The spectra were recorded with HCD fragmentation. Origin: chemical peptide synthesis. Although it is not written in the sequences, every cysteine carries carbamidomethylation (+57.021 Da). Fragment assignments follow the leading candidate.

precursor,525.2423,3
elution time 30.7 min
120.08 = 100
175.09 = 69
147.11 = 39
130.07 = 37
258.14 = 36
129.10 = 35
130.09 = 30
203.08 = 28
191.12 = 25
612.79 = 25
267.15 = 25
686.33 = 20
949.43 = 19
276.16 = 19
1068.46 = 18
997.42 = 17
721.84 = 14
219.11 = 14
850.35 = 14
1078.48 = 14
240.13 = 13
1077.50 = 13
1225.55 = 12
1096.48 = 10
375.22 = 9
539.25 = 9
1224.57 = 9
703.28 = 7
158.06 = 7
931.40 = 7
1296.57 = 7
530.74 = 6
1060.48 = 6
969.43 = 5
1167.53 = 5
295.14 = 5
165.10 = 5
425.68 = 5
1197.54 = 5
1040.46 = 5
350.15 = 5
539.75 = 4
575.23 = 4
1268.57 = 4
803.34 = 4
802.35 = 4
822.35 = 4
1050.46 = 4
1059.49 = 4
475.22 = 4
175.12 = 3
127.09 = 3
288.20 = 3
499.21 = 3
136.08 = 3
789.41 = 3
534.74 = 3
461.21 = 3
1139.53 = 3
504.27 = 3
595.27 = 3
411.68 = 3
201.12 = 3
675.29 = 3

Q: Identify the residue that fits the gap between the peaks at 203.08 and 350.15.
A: The gap is 147.07, which matches phenylalanine (F), residue mass 147.07.

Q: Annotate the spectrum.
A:
y1	147.11
y2	276.16
y3	375.22
y6	789.41
y7^2+	475.22
y8	1077.50
y8^2+	539.25
y9	1224.57
y9^2+	612.79
y10^2+	686.33
y11^2+	721.84
b2	203.08
b3	350.15
y1-H2O	129.10
y1-NH3	130.09
y2-H2O	258.14
y2-NH3^2+	130.07
y8-H2O	1059.49
y8-NH3	1060.48
y8-NH3^2+	530.74
a2	175.09
internal AF-CO	191.12
internal AF	219.11
internal FF-CO	267.15
internal FF	295.14
internal CREE	575.23
Imm-F	120.08

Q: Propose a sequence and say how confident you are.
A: MAFFQCREEVEK (confidence 99%)

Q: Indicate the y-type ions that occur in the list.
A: y1, y2, y3, y6, y7, y8, y9, y10 and y11.